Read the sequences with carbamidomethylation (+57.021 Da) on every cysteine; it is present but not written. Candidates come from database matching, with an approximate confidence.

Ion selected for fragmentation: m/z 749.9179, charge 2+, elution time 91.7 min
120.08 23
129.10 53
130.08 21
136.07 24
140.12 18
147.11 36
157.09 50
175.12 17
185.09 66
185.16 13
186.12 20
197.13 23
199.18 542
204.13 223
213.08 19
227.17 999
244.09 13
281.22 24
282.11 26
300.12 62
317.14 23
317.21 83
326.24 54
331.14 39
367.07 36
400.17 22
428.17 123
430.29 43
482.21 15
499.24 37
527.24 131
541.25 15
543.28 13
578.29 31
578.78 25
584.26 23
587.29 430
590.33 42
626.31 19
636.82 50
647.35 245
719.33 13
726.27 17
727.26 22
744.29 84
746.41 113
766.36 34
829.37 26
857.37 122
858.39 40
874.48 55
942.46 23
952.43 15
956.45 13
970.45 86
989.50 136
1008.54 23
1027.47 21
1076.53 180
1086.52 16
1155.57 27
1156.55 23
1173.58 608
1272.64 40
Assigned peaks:
- 147.11: y1 +K
- 204.13: y2 +G
- 317.21: y3 +I
- 430.29: y4 +I
- 590.33: y5 +C
- 647.35: y6 +G
- 746.41: y7 +V
- 874.48: y8 +Q
- 989.50: y9 +D
- 1076.53: y10 +S
- 1173.58: y11 +P
- 587.29: y11^2+
- 1272.64: y12 +V
- 636.82: y12^2+
- 227.17: b2 +LL
- 326.24: b3 +V
- 129.10: y1-H2O
- 130.08: y1-NH3
- 186.12: y2-H2O
- 1155.57: y11-H2O
- 1156.55: y11-NH3
- 578.29: y11-H2O^2+
- 578.78: y11-NH3^2+
- 199.18: a2
- 157.09: int VG
- 185.09: int PS
- 197.13: int VP
- 244.09: int DQ
- 282.11: int PSD-H2O
- 300.12: int PSD
- 400.17: int DQVG
- 428.17: int PSDQ
- 527.24: int PSDQV
- 584.26: int PSDQVG
Top candidate: LLVPSDQVGCIIGK - very high
Theoretical neutral mass: 1497.8225 Da
Precursor mass error: -0.8 ppm
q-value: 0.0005
Observed mass: 1497.821 Da
Residues the ladder does not order: none

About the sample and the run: The study identifies Nicotiana benthamiana proteins that bind RNA fragments or signal sequences involved in selective small-RNA accumulation. RNA baits were used to trap interacting proteins, which were then identified by LC-MS/MS. Conditions of this sample: organism: Nicotiana benthamiana. The digest was prepared with trypsin. Instrument: Orbitrap Exploris 480; fragmentation: HCD.